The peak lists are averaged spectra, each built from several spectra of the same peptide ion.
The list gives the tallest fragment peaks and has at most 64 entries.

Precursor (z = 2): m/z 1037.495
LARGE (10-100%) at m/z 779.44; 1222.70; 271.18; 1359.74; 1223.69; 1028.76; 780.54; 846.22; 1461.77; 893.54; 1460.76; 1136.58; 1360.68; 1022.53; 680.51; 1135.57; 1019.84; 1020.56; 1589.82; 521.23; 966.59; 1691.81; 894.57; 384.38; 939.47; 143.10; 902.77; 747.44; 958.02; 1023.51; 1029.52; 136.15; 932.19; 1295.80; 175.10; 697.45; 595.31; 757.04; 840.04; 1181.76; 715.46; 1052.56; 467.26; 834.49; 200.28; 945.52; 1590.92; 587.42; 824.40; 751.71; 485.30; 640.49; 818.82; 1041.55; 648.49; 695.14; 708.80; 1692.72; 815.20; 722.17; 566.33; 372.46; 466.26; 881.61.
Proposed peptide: AAQLTETHSLENPSEYQR (prob. 99%)
PTMs: none | Bond coverage: 14 of 17 | Residues whose order the peaks leave open: P13-S14, Y16-Q17
Labelled peaks:
779.44 → y6
1222.70 → y10
271.18 → b3
1359.74 → y11
1223.69 → y10 iso1
1028.76 → prec-H2O++
780.54 → y6 iso1
846.22 → y14++
1461.77 → b14-H2O
893.54 → y7
1460.76 → y12
1360.68 → y11 iso1
1022.53 → y8
680.51 → y11++
1135.57 → y9
1589.82 → y13
966.59 → y16++
894.57 → y7 iso1
384.38 → b4
939.47 → b9
143.10 → b2
902.77 → y15++
1023.51 → y8 iso1
136.15 → immonium Y
1295.80 → b12
175.10 → y1
697.45 → b7-H2O
595.31 → y4
1181.76 → b11
715.46 → b7
1052.56 → b10
467.26 → b5-H2O
834.49 → b8-H2O
1590.92 → y13 iso1
485.30 → b5
648.49 → b12++
466.26 → y3

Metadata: Species of origin: Zea mays. MS2 fragmentation method: HCD. Fragment m/z values are accurate only to about 0.5.